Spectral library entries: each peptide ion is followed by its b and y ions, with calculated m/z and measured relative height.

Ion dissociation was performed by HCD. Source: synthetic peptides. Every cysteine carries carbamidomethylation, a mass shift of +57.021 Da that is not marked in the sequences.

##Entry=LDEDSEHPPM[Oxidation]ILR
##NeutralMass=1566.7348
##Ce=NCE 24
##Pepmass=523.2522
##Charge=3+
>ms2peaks
(1280.546;1) = b11
(1008.530;1) = y8
(879.487;1) = y7
(826.321;1) = b7
(742.428;15) = y6
(727.833;100) = y12++
(689.262;1) = b6
(670.319;89) = y11++
(645.375;2) = y5
(605.798;29) = y10++
(560.220;1) = b5
(548.284;16) = y9++
(504.768;3) = y8++
(473.188;2) = b4
(440.247;5) = y7++
(413.664;1) = b7++
(401.287;1) = y3
(371.718;8) = y6++
(358.161;3) = b3
(323.191;1) = y5++
(288.203;1) = y2
(229.118;37) = b2
(175.119;1) = y1

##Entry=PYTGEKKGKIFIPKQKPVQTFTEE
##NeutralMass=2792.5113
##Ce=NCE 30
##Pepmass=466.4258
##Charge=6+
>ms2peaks
(1362.778;3) = b12
(1020.604;1) = b18++
(922.543;1) = b16++
(858.496;2) = b15++
(804.425;2) = b7
(794.466;2) = b14++
(757.107;3) = b20+++
(730.419;3) = b13++
(723.424;3) = b19+++
(681.893;32) = b12++
(680.738;3) = b18+++
(676.330;1) = b6
(625.351;11) = b11++
(615.365;5) = b16+++
(572.666;2) = b15+++
(548.235;6) = b5
(529.980;3) = b14+++
(487.282;6) = b13+++
(454.931;33) = b12+++
(419.193;1) = b4
(417.236;6) = b11+++
(402.716;3) = b7++
(368.213;1) = b10+++
(362.171;7) = b3
(277.103;1) = y2
(261.123;22) = b2
(148.060;100) = y1

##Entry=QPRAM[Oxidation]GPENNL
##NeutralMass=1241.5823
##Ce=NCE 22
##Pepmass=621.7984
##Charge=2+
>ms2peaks
(997.452;32) = b9
(883.409;24) = b8
(861.377;9) = y8
(790.340;12) = y7
(657.314;6) = b6
(643.305;35) = y6
(600.292;22) = b5
(586.283;19) = y5
(557.769;11) = y10++
(556.251;100) = b10++
(509.243;5) = y9++
(499.230;12) = b9++
(453.257;9) = b4
(360.188;34) = y3
(246.145;49) = y2
(132.102;7) = y1

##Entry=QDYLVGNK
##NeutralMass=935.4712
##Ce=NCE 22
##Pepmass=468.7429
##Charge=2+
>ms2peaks
(808.420;7) = y7
(790.373;1) = b7
(693.393;20) = y6
(676.330;1) = b6
(619.309;2) = b5
(530.330;23) = y5
(520.240;4) = b4
(417.246;68) = y4
(407.156;7) = b3
(404.714;1) = y7++
(347.200;7) = y6++
(318.177;100) = y3
(265.668;2) = y5++
(261.156;4) = y2
(244.093;14) = b2
(147.113;6) = y1

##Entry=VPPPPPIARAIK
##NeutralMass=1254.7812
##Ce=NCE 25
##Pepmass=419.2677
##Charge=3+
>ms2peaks
(962.615;2) = y9
(865.562;9) = y8
(768.509;4) = y7
(671.456;1) = y6
(578.864;9) = y11++
(558.372;1) = y5
(530.337;100) = y10++
(488.287;1) = b5
(487.335;1) = y4
(481.811;39) = y9++
(433.285;28) = y8++
(391.234;1) = b4
(384.758;4) = y7++
(336.232;1) = y6++
(331.234;1) = y3
(294.181;1) = b3
(279.690;1) = y5++
(260.197;1) = y2
(197.128;16) = b2
(147.113;2) = y1

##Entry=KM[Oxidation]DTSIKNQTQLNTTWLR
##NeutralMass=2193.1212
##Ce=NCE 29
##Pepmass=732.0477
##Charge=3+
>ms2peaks
(1374.712;12) = y11
(1260.670;15) = y10
(1132.611;41) = y9
(1033.520;34) = y17++
(1031.563;50) = y8
(960.003;26) = y16++
(903.505;81) = y7
(902.489;16) = y15++
(851.965;7) = y14++
(820.423;14) = b7
(808.449;9) = y13++
(790.421;100) = y6
(759.883;7) = b13++
(751.907;18) = y12++
(702.861;5) = b12++
(692.328;29) = b6
(676.378;34) = y5
(646.319;10) = b11++
(582.290;12) = b10++
(579.244;8) = b5
(575.330;21) = y4
(531.766;10) = b9++
(492.212;5) = b4
(474.282;16) = y3
(467.737;13) = b8++
(391.165;8) = b3
(288.203;17) = y2
(276.138;12) = b2
(175.119;41) = y1

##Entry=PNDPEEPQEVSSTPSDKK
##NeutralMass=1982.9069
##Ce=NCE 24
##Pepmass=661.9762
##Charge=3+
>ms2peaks
(1302.654;3) = y12
(1205.601;2) = y11
(1135.490;6) = b10
(1077.542;14) = y10
(1036.422;31) = b9
(948.500;25) = y9
(943.934;33) = y17++
(907.379;15) = b8
(886.913;45) = y16++
(849.431;76) = y8
(829.399;93) = y15++
(780.873;6) = y14++
(779.321;5) = b7
(762.399;24) = y7
(716.352;6) = y13++
(682.268;100) = b6
(675.367;13) = y6
(651.830;58) = y12++
(574.320;30) = y5
(553.225;10) = b5
(539.275;7) = y10++
(474.753;14) = y9++
(425.219;14) = y8++
(424.183;2) = b4
(390.235;2) = y3
(381.703;3) = y7++
(327.130;64) = b3
(287.663;3) = y5++
(275.208;18) = y2
(212.103;31) = b2
(147.113;6) = y1

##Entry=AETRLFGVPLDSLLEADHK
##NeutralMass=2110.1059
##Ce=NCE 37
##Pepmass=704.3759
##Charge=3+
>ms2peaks
(1286.674;7) = b12
(1237.642;9) = y11
(1199.642;10) = b11
(1140.589;12) = y10
(1027.505;29) = y9
(912.479;14) = y8
(874.478;100) = b8
(775.410;60) = b7
(712.362;34) = y6
(599.278;33) = y5
(571.320;6) = b5
(470.236;21) = y4
(399.199;12) = y3
(284.172;46) = y2
(201.087;6) = b2
(147.113;21) = y1